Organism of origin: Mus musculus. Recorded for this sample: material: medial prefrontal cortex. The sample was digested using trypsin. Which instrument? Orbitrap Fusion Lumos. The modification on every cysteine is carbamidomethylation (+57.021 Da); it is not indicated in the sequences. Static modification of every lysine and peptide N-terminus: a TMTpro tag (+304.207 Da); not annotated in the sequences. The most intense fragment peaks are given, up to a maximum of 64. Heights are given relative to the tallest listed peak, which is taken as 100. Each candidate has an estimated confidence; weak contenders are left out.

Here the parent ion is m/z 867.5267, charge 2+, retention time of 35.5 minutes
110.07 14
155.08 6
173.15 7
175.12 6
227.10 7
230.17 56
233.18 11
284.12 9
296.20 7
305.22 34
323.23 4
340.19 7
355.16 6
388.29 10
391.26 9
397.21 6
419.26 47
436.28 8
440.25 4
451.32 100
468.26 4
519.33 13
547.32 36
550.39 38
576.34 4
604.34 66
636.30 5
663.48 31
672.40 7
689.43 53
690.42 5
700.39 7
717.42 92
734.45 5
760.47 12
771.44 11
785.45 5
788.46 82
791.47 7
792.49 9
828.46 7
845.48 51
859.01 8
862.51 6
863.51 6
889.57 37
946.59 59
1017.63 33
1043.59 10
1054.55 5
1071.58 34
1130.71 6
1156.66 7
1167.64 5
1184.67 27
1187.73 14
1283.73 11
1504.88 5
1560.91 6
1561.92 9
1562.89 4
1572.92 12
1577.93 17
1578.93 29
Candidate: NQGLAGPELVK - confident
Modified residues: only the fixed ones
Formula: C65[13C]14H134N16[15N]4O22
Calculated monoisotopic mass: 1733.0333 Da
Mass error: +3.2 ppm
Cleavages seen: 9 of 10
From protein: Microtubule-associated protein 6 (Map6, Q7TSJ2)
Protein positions: 762-772
Observed mass: 1733.039 Da
Stretches of unproven order: P7-E8
Peak assignments:
110.07 14 n/a
155.08 6 internal GP
173.15 7 n/a
175.12 6 n/a
227.10 7 internal PE
230.17 56 n/a
233.18 11 n/a
284.12 9 internal GPE
296.20 7 n/a
305.22 34 intact tag
323.23 4 n/a
340.19 7 internal PEL
355.16 6 internal AGPE
388.29 10 n/a
391.26 9 a1
397.21 6 internal GPEL
419.26 47 b1
436.28 8 y5-18^2+
440.25 4 n/a
451.32 100 y1
468.26 4 n/a
519.33 13 a2
547.32 36 b2
550.39 38 y2
576.34 4 a3
604.34 66 b3
636.30 5 n/a
663.48 31 y3
672.40 7 n/a
689.43 53 a4
690.42 5 n/a
700.39 7 b4-17
717.42 92 b4
734.45 5 n/a
760.47 12 n/a
771.44 11 b5-17
785.45 5 n/a
788.46 82 b5
791.47 7 n/a
792.49 9 n/a
828.46 7 b6-17
845.48 51 b6
859.01 8 precursor-17^2+
862.51 6 n/a
863.51 6 n/a
889.57 37 y5
946.59 59 y6
1017.63 33 y7
1043.59 10 a8
1054.55 5 b8-17
1071.58 34 b8
1130.71 6 y8
1156.66 7 a9
1167.64 5 b9-17
1184.67 27 b9
1187.73 14 y9
1283.73 11 b10
1504.88 5 n/a
1560.91 6 n/a
1561.92 9 n/a
1562.89 4 n/a
1572.92 12 n/a
1577.93 17 n/a
1578.93 29 n/a